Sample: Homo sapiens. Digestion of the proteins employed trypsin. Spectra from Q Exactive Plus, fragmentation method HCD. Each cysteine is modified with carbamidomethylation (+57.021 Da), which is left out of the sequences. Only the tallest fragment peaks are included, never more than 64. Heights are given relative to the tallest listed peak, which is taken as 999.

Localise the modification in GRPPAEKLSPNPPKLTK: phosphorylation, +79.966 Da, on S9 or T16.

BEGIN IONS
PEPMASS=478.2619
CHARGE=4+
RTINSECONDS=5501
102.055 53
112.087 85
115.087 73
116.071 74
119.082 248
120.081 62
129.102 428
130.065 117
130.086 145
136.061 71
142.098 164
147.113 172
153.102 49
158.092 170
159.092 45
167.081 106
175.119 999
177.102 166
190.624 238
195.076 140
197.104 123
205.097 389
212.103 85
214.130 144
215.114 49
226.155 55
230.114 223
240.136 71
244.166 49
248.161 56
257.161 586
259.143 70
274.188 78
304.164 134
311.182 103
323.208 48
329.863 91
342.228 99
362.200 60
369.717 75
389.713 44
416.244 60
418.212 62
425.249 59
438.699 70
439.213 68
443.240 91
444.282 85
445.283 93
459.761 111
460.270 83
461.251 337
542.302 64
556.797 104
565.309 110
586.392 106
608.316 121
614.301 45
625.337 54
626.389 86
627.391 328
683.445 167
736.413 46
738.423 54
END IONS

The position is S9, as in GRPPAEKLS[+79.9663]PNPPKLTK. S9 fits y(6)^2 at 342.228, y(5) at 586.392 and y(6) at 683.445; the alternative, T16, fails to.

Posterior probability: 0.99
Peak annotations: y(1) 147.113; y(2) 248.161; y(5) 586.392; y(6) 683.445; y(6)^2 342.228; b(2) 214.130; b(3) 311.182; b(5)^2 240.136; b(6) 608.316; b(7) 736.413; b(8)^2 425.249; b(11)^2 614.301; y(1)-18 129.102; y(1)-17 130.086; y(2)-17^2 116.071; b(2)-17 197.104; b(8)-18^2 416.244; b(9)-98^2 459.761; b(11)-98^2 565.309; internal PPK 323.208; imm E 102.055; imm R-17 112.087